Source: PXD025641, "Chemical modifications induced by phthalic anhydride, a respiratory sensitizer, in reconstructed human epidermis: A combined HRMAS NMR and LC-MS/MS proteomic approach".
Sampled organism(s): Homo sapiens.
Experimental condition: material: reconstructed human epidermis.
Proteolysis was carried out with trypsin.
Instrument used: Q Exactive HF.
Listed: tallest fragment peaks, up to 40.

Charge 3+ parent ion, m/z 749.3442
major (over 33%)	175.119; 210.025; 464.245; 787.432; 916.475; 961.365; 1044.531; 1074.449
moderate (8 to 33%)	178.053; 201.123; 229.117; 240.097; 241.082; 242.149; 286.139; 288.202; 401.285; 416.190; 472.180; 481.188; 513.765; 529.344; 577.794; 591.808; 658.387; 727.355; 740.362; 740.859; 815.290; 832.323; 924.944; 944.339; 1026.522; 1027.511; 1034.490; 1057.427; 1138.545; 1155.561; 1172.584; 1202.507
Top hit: QC(+57.02)REEEELQQEEEQLLR (confidence 0.90)
Modified residues: carbamidomethylation on C2 | Monoisotopic mass: 2245.0281 Da | Precursor mass error: -7.7 ppm | Cleavages seen: 11 of 16 | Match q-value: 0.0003 | Protein match: Trichohyalin (TCHH, Q07283) | Protein positions: 1109-1125 | Measured neutral mass: 2245.011 Da | Stretches of unproven order: Q1-E6
Fragment ions:
m/z 175.12: y1
m/z 242.15: LQ internal
m/z 288.20: y2
m/z 401.29: y3
m/z 472.18: b7-H2O^2+
m/z 481.19: b7^2+
m/z 513.77: y8-H2O^2+
m/z 529.34: y4
m/z 577.79: y9-H2O^2+
m/z 658.39: y5
m/z 787.43: y6
m/z 815.29: b6-NH3
m/z 832.32: b6
m/z 916.48: y7
m/z 944.34: b7-NH3
m/z 961.37: b7
m/z 1026.52: y8-H2O
m/z 1027.51: y8-NH3
m/z 1044.53: y8
m/z 1057.43: b8-NH3
m/z 1074.45: b8
m/z 1155.56: y9-NH3
m/z 1172.58: y9
m/z 1202.51: b9